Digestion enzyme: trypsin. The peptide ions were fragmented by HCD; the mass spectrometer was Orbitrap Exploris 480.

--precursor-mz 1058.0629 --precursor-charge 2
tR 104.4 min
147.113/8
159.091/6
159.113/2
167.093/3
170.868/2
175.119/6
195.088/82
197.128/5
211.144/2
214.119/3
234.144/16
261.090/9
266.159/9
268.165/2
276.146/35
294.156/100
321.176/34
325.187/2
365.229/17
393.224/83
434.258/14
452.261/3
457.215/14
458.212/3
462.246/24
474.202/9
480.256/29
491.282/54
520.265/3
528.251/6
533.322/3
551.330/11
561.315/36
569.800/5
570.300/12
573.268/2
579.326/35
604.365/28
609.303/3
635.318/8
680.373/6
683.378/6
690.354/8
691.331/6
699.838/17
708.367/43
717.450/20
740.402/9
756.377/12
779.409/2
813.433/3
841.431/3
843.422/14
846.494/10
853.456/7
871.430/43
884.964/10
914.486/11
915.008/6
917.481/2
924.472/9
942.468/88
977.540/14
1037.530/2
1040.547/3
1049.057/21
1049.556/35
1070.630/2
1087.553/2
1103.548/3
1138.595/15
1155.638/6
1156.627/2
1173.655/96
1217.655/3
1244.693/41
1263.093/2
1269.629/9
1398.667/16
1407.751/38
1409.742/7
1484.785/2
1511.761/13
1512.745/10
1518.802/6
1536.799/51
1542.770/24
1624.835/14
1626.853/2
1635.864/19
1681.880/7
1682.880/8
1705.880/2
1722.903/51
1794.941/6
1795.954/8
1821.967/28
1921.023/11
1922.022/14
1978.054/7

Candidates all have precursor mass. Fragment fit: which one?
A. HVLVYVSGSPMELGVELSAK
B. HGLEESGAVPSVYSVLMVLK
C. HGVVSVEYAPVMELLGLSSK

Answer: C
Ion matches (b and y): 2 for A, 5 for B and 38 for C.

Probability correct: 99%
Fragment assignments: {"147.113": "y1", "167.093": "a2", "195.088": "b2", "197.128": "internal PV", "234.144": "y2", "261.090": "internal ME", "266.159": "a3", "268.165": "internal APV", "276.146": "b3-H2O", "294.156": "b3", "321.176": "y3", "365.229": "a4", "393.224": "b4", "434.258": "y4", "452.261": "a5", "457.215": "internal PVME", "462.246": "b5-H2O", "480.256": "b5", "491.282": "y5", "520.265": "b10²⁺", "551.330": "a6", "561.315": "b6-H2O", "569.800": "b11²⁺", "579.326": "b6", "604.365": "y6", "635.318": "b12²⁺", "680.373": "a7", "683.378": "internal PVMELL", "690.354": "b7-H2O", "699.838": "b13²⁺", "708.367": "b7", "717.450": "y7", "756.377": "b14²⁺", "841.431": "b16²⁺", "846.494": "y8", "871.430": "b8", "942.468": "b9", "977.540": "y9", "1049.057": "precursor-H2O²⁺", "1049.556": "precursor-NH3²⁺", "1138.595": "b11", "1155.638": "y11-H2O", "1156.627": "y11-NH3", "1173.655": "y11", "1244.693": "y12", "1269.629": "b12", "1398.667": "b13", "1407.751": "y13", "1511.761": "b14", "1536.799": "y14", "1624.835": "b15", "1635.864": "y15", "1705.880": "y16-NH3", "1722.903": "y16", "1794.941": "b17", "1795.954": "b17 M+1", "1821.967": "y17", "1921.023": "y18", "1922.022": "y18 M+1", "1978.054": "y19"}